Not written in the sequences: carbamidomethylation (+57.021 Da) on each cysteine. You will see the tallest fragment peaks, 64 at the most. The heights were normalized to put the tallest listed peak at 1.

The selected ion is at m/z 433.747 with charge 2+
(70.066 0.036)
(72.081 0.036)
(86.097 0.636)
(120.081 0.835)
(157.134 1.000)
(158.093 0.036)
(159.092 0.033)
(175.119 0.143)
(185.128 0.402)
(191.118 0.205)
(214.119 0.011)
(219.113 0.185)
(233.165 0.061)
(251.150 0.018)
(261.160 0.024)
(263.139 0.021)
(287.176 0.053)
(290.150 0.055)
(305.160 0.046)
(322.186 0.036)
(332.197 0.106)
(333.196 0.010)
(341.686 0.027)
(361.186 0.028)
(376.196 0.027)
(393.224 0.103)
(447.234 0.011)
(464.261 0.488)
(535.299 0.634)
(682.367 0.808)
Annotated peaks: 175.119 = y1+ | 322.186 = y2+ | 393.224 = y3+ | 464.261 = y4+ | 535.299 = y5+ | 682.367 = y6+ | 341.686 = y6++ | 185.128 = b2+ | 332.197 = b3+ | 158.093 = y1-NH3+ | 305.160 = y2-NH3+ | 376.196 = y3-NH3+ | 447.234 = y4-NH3+ | 157.134 = a2+ | 191.118 = int FA-CO | 214.119 = int AAA | 219.113 = int FA | 233.165 = int LF-CO | 261.160 = int LF | 290.150 = int FAA | 361.186 = int FAAA | 86.097 = imm(L/I) | 120.081 = imm(F)
ID: ALFAAAFR [0.99]
Modifications: none
Molecular formula: C42H63N11O9
Matched intensity: 97%
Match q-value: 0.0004

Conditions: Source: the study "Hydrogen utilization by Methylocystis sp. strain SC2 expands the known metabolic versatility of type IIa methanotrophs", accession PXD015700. Organism of origin: Methylocystis hydrogenophila. Sample conditions: strain: SC2; material: cells. Digestion was done with trypsin. The peptides were measured on Q Exactive.